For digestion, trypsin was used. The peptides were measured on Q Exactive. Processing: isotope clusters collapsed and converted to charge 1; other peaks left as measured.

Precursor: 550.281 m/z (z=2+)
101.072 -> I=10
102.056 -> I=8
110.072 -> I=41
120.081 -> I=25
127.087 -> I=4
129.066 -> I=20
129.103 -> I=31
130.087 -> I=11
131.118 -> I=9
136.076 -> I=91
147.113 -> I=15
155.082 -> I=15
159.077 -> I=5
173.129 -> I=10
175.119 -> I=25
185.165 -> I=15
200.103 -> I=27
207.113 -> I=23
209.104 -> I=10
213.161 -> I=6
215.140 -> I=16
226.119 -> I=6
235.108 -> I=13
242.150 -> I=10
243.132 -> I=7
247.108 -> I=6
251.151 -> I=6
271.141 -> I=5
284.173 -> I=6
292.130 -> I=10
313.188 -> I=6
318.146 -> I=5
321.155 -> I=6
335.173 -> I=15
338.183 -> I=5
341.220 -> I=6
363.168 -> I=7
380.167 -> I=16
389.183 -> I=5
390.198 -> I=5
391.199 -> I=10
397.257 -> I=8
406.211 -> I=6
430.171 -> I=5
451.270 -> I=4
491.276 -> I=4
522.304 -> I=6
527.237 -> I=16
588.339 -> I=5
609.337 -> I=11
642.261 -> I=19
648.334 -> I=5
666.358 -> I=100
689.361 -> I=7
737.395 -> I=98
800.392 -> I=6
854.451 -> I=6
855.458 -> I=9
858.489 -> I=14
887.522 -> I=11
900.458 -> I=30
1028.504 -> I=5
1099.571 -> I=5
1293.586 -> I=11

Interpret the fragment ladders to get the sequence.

Converting the precursor at m/z 550.281 (2+) to neutral mass gives 1098.547 Da.

Starting from water plus a proton (19.018), the y series reads from the C-terminus:
y1 175.119: +156.101 = R
y2 338.183: +163.064 = Y
y3 451.270: +113.087 = L/I
y4 522.304: +71.034 = A
y5 609.337: +87.033 = S
y6 666.358: +57.021 = G
y7 737.395: +71.037 = A
y8 900.458: +163.063 = Y
Gap from the last y ion to MH+: 199.10 = a gap that could be A + Q

b ions read from the N-terminal end; the starting point is a proton (1.007):
b 129.066: +128.059 = a gap that could be Q, or A + G
b 200.103: +71.037 = A
b 363.168: +163.065 = Y

Combined: [128.059 Da]AYAGSALYR. These steps give only the mass of each gap. Any L could be I.

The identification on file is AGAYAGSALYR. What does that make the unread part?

AG accounts for the 128.059 gap (calc. 128.059).
Calculated mass 1098.546 Da; observed 1098.547 Da.

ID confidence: very strong, 99%
Ions assigned:
| m/z | ion |
|---|---|
| 101.072 | a2 |
| 129.066 | b2 |
| 136.076 | immonium Y |
| 159.077 | SA internal |
| 175.119 | y1 |
| 200.103 | b3 |
| 207.113 | AY-CO internal |
| 235.108 | AY internal |
| 292.130 | GAY internal |
| 321.155 | y2-NH3 |
| 335.173 | a4 |
| 338.183 | y2 |
| 363.168 | b4 |
| 451.270 | y3 |
| 522.304 | y4 |
| 609.337 | y5 |
| 666.358 | y6 |
| 737.395 | y7 |
| 900.458 | y8 |